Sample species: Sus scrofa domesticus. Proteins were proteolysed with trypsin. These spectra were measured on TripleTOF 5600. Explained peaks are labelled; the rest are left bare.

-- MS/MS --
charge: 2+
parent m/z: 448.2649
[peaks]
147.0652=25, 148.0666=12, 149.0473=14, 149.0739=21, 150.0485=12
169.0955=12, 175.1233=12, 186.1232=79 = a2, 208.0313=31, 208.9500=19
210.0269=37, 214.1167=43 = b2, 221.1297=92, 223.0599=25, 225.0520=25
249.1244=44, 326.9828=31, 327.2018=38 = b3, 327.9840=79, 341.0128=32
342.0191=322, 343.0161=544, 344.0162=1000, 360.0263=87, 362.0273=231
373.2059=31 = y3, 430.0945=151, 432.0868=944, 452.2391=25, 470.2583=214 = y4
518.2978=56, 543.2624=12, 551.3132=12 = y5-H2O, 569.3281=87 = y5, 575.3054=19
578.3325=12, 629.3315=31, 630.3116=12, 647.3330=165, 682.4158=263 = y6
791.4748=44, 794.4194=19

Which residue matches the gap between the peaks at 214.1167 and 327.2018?
Observed 113.0851, residue mass 113.0841, matched to leucine or isoleucine (L/I).

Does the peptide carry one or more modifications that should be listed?
No modifications to list.

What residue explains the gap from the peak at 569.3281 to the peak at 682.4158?
Gap 113.0877: leucine or isoleucine (L/I), residue mass 113.0841.

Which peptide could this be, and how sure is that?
{"NVLVPPEK": "99%"}